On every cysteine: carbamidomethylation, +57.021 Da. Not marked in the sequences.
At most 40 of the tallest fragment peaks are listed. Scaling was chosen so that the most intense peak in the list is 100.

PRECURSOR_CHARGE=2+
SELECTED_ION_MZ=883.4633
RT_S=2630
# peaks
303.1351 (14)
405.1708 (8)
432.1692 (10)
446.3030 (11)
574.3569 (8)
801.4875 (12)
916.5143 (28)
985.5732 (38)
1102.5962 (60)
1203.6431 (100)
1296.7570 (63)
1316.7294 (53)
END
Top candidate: TNSFLTWDNLQSVLK
ID confidence: near certain, 99%
Modified residues: none; Chemical formula: C80H124N20O25; Precursor mass error: +4.2 ppm; Intensity explained: 71%; Backbone bonds with an ion: 8 of 14; Protein's organism: Arabidopsis thaliana; Neutral mass: 1764.912 Da
Peak identities:
- b3, 303.1351
- y4, 446.3030
- y5, 574.3569
- y7, 801.4875
- y8, 916.5143
- y9, 1102.5962
- y10, 1203.6431
- y11, 1316.7294

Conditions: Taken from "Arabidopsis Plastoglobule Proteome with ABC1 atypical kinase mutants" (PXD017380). The sample material stems from Arabidopsis thaliana. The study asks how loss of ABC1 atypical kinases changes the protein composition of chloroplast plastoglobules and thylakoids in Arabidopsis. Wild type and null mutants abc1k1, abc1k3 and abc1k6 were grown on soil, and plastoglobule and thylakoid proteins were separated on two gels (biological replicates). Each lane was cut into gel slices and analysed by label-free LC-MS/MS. Experimental condition: strain: Col-0; time: 2.5 weeks growth; medium: soil, 16 hour photoperiod. Proteins were cut into peptides with trypsin. Which instrument? Q Exactive.